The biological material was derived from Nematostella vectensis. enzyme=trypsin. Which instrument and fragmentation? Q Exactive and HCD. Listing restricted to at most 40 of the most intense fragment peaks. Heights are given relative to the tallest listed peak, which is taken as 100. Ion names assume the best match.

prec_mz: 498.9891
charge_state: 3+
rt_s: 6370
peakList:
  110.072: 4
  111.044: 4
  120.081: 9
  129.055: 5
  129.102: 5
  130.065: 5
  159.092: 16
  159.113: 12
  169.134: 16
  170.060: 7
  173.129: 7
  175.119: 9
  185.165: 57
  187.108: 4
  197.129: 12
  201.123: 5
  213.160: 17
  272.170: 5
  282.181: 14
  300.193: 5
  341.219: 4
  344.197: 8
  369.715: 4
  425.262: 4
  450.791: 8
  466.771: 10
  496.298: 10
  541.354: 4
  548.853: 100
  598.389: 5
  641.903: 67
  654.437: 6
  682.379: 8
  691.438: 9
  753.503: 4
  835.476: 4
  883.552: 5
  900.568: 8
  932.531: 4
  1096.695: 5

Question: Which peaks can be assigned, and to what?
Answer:
120.081: imm(F)
159.113: internal-VS-CO
169.134: internal-VP-CO
175.119: y1
185.165: a2
187.108: internal-VS
197.129: internal-VP
213.160: b2
272.170: y2
282.181: b3-H2O
300.193: b3
344.197: internal-PVF
450.791: y7^2
541.354: y4
548.853: y9^2
598.389: y10^2
641.903: y11^2
654.437: y5
691.438: y12^2
753.503: y6
883.552: y7-NH3
900.568: y7
1096.695: y9

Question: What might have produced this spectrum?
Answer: LVSVPVFVIIRPR (prob. 99%)

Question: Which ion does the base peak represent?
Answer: m/z 548.853, ion y9^2, the last 9 residues (PVFVIIRPR), charge 2+.